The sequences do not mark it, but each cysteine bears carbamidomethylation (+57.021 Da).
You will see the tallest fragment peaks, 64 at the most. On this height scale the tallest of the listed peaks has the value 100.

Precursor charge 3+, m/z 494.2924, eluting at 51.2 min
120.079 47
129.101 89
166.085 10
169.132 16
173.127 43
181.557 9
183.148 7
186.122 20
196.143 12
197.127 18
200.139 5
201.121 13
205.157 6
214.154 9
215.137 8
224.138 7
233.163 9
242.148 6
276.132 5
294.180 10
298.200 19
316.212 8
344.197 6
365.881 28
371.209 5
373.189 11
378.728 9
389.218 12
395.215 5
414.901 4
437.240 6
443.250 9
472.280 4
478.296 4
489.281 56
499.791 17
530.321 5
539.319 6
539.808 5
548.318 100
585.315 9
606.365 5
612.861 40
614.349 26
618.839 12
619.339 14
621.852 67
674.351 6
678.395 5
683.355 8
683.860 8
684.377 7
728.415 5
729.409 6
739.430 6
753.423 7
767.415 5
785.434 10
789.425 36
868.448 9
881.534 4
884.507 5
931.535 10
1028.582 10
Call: AGKPVFKFQLAKF, 90%
Modifications: none; Formula: C74H113N17O15; Precursor mass error: -3.3 ppm; Explained intensity: 14%; Protein: Secretoglobin family 1D member 1 (SCGB1D1, O95968); Location: 37-49; Organism: Homo sapiens; Measured neutral mass: 1479.855 Da; Residues the ladder does not order: A1-K3, P4-V5, L10-A11
Ion assignments: 120.079 -> b3-H2O^2+ | 166.085 -> y1 | 294.180 -> y2 | 478.296 -> y4 | 606.365 -> y5 | 612.861 -> y10^2+ | 753.423 -> y6 | 881.534 -> y7 | 1028.582 -> y8

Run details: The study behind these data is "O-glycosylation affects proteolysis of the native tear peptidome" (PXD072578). Sample from Homo sapiens. Experimental condition: material: tear fluid; extract: endogenous peptides (10 kDa filtrate). Measurement was carried out with no protease digestion. Acquisition details: instrument Orbitrap Eclipse, fragmentation HCD.